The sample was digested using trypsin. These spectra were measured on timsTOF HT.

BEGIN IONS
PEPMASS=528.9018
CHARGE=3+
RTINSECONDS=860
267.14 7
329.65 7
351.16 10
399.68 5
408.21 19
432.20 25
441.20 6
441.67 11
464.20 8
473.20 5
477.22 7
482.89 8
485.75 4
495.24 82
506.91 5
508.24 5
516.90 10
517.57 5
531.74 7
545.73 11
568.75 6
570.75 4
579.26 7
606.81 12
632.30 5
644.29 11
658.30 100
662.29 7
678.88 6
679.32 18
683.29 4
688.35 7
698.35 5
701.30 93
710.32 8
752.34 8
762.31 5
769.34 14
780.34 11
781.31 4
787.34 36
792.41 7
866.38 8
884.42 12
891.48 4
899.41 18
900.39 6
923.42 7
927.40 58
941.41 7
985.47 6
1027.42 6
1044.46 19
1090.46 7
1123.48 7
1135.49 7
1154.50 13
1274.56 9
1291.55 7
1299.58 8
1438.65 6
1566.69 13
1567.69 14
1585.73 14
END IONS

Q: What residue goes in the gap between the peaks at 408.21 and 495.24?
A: A residue mass of 87.03, that of serine (S), matches the observed gap of 87.03.

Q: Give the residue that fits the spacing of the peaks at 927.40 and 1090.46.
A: The two peaks differ by 163.06; this matches tyrosine (Y), residue mass 163.06.

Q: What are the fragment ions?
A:
- y4, 408.21
- y5 +S, 495.24
- y6 +Y, 658.30
- y6++, 329.65
- y7 +E, 787.34
- y8 +P, 884.42
- y9 +G, 941.41
- b3 +FFH, 432.20
- b5 +PD, 644.29
- b6 +G, 701.30
- b6++, 351.16
- b7++ +P, 399.68
- b8 +E, 927.40
- b8++, 464.20
- b9 +Y, 1090.46
- b9++, 545.73
- y5-H2O, 477.22
- y7-H2O, 769.34
- y8-H2O, 866.38
- y9-H2O, 923.42
- y11-H2O, 1135.49
- y11-NH3++, 568.75
- y13-H2O++, 710.32
- b6-H2O, 683.29
- b7-H2O, 780.34
- a8, 899.41

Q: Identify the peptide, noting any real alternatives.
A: FFHPDGPEYSSSSK
Match probability: 99%

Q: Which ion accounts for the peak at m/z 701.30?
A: That peak, m/z 701.30, is b6: the first 6 residues (FFHPDG), charge 1+.

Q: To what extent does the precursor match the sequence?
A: Theoretical m/z = 528.9037, thus error = -3.6 ppm.

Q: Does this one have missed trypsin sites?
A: Count: 0.

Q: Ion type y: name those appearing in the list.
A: y4, y5, y6, y7, y8 and y9.